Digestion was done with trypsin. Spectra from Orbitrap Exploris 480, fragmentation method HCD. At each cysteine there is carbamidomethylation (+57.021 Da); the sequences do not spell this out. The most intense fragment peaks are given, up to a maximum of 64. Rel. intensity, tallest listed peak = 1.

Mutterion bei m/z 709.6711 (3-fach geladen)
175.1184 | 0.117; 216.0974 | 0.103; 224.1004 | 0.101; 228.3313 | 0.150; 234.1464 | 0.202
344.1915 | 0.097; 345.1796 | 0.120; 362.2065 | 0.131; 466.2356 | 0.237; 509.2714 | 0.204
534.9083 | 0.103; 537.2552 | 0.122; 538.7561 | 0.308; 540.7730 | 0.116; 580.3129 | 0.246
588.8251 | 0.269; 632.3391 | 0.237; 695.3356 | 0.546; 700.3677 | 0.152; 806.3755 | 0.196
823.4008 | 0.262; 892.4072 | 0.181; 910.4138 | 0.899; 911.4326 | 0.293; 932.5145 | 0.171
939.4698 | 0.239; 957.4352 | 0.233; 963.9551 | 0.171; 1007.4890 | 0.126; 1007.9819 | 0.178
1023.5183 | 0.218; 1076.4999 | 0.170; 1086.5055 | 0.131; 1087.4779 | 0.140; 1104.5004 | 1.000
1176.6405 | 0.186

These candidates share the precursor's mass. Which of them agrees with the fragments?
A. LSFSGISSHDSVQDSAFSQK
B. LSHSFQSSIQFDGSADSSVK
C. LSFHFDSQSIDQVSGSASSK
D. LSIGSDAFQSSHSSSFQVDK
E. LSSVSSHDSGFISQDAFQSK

(E)
Matches (b and y ions) = 5 for A, 1 for B, 2 for C, 1 for D and 10 for E.

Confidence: 0.99
Identified fragments: [(234.1464, "y2"), (362.2065, "y3"), (509.2714, "y4"), (580.3129, "y5"), (695.3356, "y6"), (823.4008, "y7"), (1023.5183, "y9"), (963.9551, "y18^2"), (957.4352, "b10"), (1104.5004, "b11"), (344.1915, "y3-H2O"), (345.1796, "y3-NH3"), (806.3755, "y7-NH3"), (911.4326, "y17-H2O^2"), (1086.5055, "b11-H2O"), (216.0974, "internal-SQ")]